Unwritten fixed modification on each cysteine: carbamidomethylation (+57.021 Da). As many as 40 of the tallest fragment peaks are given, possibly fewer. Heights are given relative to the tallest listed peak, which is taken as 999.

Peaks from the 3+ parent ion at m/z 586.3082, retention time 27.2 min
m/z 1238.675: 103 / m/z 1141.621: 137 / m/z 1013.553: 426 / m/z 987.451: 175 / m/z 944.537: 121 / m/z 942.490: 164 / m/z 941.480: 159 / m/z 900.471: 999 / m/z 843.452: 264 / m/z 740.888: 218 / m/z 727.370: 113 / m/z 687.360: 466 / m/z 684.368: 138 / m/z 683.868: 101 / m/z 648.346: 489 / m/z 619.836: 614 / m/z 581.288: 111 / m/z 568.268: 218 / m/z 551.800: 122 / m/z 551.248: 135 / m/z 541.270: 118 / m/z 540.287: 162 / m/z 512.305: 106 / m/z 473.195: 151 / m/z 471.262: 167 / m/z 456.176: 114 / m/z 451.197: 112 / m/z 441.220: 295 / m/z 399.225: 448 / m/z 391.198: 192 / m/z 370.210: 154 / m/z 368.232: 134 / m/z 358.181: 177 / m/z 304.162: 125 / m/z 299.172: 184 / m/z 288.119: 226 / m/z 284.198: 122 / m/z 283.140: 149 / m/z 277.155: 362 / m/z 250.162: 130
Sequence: YLNAGPGALGGVFVHER [very strong, 99%]
Mass error: -1.6 ppm; Share of listed intensity explained: 61%; Cleavages seen: 12 of 16; Protein match: Kynureninase (kynU, Q1DDU5); Residues: 250-266; Order not fixed by the main ion series: Y1-L2, G7-A8, G11-V12, E16-R17
Peak identities: 277.16 [b2], 283.14 [AGPG internal], 299.17 [LNA internal], 304.16 [y2], 391.20 [b3], 441.22 [y3], 540.29 [y4], 619.84 [y12++], 648.35 [y13++], 683.87 [y14++], 684.37 [y14++ M+1], 687.36 [y5], 740.89 [y15++], 843.45 [y7], 900.47 [y8], 1013.55 [y9], 1141.62 [y11], 1238.68 [y12]

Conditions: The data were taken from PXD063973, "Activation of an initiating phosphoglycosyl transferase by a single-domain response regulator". This sample is of Myxococcus xanthus DK 1622 origin. The sample: strain: DK1622 background; material: cells. Digest: trypsin. The fragmentation method was HCD, and the measurements were made on Orbitrap Exploris 480.